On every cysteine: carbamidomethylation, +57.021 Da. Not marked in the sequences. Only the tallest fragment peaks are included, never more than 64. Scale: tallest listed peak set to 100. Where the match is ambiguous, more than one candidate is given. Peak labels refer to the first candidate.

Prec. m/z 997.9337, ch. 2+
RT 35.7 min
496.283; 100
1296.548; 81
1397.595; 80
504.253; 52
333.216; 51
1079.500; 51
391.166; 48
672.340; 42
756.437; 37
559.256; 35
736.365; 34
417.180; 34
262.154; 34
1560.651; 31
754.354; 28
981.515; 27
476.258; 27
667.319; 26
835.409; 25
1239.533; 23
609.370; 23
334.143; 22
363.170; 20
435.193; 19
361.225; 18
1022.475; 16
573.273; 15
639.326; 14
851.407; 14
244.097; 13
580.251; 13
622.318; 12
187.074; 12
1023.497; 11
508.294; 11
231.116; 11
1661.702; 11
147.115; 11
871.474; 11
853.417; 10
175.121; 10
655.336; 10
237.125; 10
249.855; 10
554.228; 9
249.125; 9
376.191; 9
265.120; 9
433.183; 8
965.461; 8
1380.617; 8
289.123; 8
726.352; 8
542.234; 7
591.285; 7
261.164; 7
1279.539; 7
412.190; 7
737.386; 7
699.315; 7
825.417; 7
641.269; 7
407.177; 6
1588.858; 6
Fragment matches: 175.121 y1, 262.154 y2, 361.225 y3, 508.294 y4, 736.365 y6, 851.407 y7, 965.461 y8, 1022.475 y9, 1079.500 y10, 1239.533 y11, 1296.548 y12, 1397.595 y13, 1560.651 y14, 1661.702 y15, 187.074 b2, 334.143 b3, 435.193 b4, 699.315 b6, 1279.539 y12-NH3, 417.180 b4-H2O, 580.251 b5-H2O, 412.190 int(FTY)
What it could be:
* DAFTYTGCGGNDNNFVSR - high, 99%
Modified residues: only the fixed ones | Precursor mass error: +15.2 ppm | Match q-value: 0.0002 | Protein's organism: Homo sapiens | Specificity: one end was not made by the enzyme | Residues whose order the peaks leave open: D1-A2

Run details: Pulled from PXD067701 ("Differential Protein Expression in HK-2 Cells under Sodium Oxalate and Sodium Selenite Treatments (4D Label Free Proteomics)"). The sample derives from Homo sapiens. Experimental condition: strain: HK-2; material: cells; treatment: sodium oxalate. Proteolysis: trypsin. Peptides were fragmented with HCD and the spectra were recorded on Q Exactive.